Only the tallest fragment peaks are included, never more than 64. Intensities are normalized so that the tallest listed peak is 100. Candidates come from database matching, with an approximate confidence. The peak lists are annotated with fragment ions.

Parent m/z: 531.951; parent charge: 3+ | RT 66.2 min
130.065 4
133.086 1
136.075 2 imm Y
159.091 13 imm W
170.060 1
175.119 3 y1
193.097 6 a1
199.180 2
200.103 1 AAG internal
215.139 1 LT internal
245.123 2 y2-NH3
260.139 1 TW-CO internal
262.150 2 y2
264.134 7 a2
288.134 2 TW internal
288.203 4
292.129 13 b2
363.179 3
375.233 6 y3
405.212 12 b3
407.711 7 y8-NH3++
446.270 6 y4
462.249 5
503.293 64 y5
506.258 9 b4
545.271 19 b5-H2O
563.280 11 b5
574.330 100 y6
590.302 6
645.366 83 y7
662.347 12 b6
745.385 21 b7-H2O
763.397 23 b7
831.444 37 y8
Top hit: [+57.0215]-YALTGVTWAAGALSR
Posterior probability: 0.75
Neutral mass: 1592.831 Da

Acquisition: The origin of the sample is Solanum tuberosum. Proteolysis was carried out with trypsin. The peptides were measured on Q Exactive.